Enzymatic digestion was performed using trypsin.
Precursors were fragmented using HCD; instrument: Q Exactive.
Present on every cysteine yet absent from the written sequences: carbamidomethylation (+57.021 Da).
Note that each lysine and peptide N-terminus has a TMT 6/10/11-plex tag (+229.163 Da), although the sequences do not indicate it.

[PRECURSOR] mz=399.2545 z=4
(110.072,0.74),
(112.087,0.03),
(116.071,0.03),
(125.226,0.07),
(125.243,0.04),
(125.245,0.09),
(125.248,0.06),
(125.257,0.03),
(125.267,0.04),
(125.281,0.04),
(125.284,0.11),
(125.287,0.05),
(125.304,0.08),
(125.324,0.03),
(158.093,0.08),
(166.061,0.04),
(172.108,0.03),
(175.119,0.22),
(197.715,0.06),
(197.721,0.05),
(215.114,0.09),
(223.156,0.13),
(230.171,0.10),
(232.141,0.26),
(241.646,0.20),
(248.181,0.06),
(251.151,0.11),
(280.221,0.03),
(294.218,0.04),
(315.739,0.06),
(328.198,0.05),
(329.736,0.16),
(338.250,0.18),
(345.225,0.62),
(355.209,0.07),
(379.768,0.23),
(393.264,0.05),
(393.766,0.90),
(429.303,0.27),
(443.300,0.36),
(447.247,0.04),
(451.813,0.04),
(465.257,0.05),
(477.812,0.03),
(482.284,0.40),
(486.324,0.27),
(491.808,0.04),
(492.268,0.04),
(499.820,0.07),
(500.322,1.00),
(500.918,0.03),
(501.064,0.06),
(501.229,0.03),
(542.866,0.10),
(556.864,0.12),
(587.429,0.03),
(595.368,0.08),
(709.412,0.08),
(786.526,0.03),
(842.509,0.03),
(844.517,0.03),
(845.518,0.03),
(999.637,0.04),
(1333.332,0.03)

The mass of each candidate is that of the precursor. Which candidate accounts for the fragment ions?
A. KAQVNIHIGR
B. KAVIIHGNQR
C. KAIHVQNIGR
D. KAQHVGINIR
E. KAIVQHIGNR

Answer A: KAQVNIHIGR. Matched b and y ions: 17 for A, 5 for B, 6 for C, 6 for D and 4 for E.

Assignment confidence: very strong
What each peak is: {"b5 2+": 500.322, "b3 2+": 393.766, "Imm-H": 110.072, "y3": 345.225, "y4": 482.284, "b4 2+": 443.300, "y2": 232.141, "y1": 175.119, "y4 2+": 241.646, "b2 2+": 329.736, "internal-IH-CO": 223.156, "b6 2+": 556.864, "internal-IH": 251.151, "whole tag": 230.171, "y2-NH3": 215.114, "y6": 709.412, "y1-NH3": 158.093, "y5": 595.368, "y6 2+": 355.209, "y4-NH3": 465.257, "y3-NH3": 328.198, "b5-NH3 2+": 491.808, "b1 2+": 294.218, "b5": 999.637, "b3": 786.526, "Imm-R-NH3": 112.087, "b1": 587.429}